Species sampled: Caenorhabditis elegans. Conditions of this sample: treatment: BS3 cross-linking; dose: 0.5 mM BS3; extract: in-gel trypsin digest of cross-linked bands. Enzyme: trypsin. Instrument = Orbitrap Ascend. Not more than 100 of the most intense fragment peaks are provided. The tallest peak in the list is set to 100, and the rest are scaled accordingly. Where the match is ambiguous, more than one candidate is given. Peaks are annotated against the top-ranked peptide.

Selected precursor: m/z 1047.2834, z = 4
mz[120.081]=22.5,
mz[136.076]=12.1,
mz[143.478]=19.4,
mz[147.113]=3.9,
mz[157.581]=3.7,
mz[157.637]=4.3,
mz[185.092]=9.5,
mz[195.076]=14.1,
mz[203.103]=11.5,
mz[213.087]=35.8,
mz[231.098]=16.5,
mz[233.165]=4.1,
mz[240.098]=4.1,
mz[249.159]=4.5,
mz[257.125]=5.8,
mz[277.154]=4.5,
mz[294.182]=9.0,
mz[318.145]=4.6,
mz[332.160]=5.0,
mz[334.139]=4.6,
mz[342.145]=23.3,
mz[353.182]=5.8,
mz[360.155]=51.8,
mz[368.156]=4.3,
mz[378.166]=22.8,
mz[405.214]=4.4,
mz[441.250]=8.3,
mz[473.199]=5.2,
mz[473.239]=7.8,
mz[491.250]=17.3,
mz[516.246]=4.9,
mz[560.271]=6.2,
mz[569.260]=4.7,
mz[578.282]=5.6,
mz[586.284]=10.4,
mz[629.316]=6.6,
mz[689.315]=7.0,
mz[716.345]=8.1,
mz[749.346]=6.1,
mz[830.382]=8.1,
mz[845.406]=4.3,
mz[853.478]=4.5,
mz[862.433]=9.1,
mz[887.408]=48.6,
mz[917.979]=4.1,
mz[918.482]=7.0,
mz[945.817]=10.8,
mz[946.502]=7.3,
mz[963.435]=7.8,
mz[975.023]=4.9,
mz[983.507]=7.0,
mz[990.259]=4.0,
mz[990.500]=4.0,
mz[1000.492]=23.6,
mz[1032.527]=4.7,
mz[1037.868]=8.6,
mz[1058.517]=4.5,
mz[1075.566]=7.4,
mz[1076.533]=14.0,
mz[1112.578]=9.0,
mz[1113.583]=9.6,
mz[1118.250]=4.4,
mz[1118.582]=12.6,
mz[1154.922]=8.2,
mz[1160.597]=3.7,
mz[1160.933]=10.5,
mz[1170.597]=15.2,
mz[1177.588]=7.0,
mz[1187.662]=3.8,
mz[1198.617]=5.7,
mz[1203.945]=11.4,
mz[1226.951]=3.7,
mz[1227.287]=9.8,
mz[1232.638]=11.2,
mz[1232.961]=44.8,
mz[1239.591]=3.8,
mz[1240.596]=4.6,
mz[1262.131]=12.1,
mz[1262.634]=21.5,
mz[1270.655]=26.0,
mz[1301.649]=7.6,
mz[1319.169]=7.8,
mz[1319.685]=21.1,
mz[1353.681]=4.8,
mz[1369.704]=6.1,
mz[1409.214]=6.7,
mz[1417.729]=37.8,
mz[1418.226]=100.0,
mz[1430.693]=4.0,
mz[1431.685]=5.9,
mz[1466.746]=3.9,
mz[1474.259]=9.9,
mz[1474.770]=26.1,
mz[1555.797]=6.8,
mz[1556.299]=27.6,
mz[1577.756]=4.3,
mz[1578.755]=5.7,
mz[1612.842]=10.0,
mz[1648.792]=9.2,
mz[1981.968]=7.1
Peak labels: 120.081: imm. F, 136.076: imm. Y, 147.113: y1, 203.103: a2, 213.087: b2-H2O, 231.098: b2, 257.125: QQ internal, 277.154: y2-NH3, 294.182: y2, 360.155: b3-H2O, 378.166: b3, 405.214: QLY internal, 441.250: y3, 473.199: SEQQ internal, 473.239: b4-H2O, 491.250: b4, 560.271: b5-H2O, 578.282: b5, 629.316: y5, 689.315: b6-H2O, 716.345: y6, 830.382: y7, 887.408: y8, 963.435: b8, 1000.492: y9, 1058.517: b9-H2O, 1076.533: b9, 1113.583: y10, 1160.597: y31(3+), 1160.933: y31(3+) M+1, 1170.597: y11, 1232.638: y33(3+), 1239.591: b10, 1240.596: b10 M+1, 1262.131: y23(2+), 1262.634: y23(2+) M+1, 1301.649: y12, 1369.704: b24-H2O(2+), 1409.214: y26-NH3(2+), 1417.729: y26(2+), 1418.226: y26(2+) M+1, 1430.693: y13, 1431.685: y13 M+1, 1474.259: y27(2+), 1474.770: y27(2+) M+1, 1555.797: y28(2+), 1577.756: y14, 1578.755: y14 M+1, 1648.792: y15, 1981.968: y18
First choice: [Acetyl]-STFLSEQQLYLPTLGIENKPHVAFEMGLLGNSGMFFK
Confidence: 90%
Other contenders: none
Mods: acetylation on the N-terminus | Formula: C193H293N45O55S2 | Theoretical neutral mass: 4185.0955 Da | Precursor mass error: +2.1 ppm | Explained intensity: 61% | Cleavages seen: 25 of 36 | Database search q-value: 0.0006 | Taxon: Caenorhabditis elegans | Neutral mass: 4185.104 Da